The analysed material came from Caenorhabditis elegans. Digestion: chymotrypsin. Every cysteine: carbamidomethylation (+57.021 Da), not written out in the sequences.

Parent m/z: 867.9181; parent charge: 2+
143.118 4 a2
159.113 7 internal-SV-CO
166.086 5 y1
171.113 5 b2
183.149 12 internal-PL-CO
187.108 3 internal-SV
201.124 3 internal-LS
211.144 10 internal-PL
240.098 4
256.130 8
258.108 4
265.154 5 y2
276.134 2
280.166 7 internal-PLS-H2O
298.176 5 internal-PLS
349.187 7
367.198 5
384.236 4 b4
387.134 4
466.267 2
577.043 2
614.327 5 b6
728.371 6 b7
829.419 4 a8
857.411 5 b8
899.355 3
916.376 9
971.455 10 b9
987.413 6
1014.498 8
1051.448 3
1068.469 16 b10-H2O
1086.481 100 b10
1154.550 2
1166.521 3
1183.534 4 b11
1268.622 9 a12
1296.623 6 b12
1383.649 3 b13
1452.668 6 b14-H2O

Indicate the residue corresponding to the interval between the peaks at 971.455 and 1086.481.
It works out to 115.026, which fits aspartate (D) (residue mass 115.027).

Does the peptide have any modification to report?
None.

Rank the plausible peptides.
VAGRTENENDPLSSVF
Assignment confidence: 0.99

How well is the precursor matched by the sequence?
The error is -0.2 ppm, given a calculated m/z of 867.9183.

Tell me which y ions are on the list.
y1 and y2.

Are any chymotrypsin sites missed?
Missed sites: 1, after L12.